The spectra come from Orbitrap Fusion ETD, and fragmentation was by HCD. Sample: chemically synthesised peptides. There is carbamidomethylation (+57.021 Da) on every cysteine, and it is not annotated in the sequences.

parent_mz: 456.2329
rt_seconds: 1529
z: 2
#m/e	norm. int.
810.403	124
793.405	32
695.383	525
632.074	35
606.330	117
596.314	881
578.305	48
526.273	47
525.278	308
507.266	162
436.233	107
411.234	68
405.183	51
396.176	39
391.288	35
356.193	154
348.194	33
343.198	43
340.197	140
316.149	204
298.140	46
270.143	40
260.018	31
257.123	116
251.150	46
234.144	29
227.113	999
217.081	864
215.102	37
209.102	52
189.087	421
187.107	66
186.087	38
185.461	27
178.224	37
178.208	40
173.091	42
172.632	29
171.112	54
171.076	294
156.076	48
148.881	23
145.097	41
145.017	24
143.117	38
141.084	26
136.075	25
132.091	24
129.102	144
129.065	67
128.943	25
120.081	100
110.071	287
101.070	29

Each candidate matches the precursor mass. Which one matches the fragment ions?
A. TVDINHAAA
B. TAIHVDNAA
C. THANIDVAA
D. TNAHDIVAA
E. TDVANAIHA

Best fit: E

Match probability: 99%
Peaks accounted for:
m/z 227.11: y2
m/z 596.31: y6
m/z 217.08: b2
m/z 695.38: y7
m/z 189.09: a2
m/z 525.28: y5
m/z 110.07: imm H
m/z 316.15: b3
m/z 356.19: int VANA
m/z 340.20: y3
m/z 810.40: y8
m/z 257.12: int ANA
m/z 411.23: y4
m/z 187.11: int DV-28
m/z 171.11: int VA
m/z 209.10: y2-18
m/z 251.15: int IH
m/z 298.14: b3-18
m/z 186.09: int AN
m/z 143.12: int VA-28
m/z 215.10: int DV
m/z 348.19: y7^2+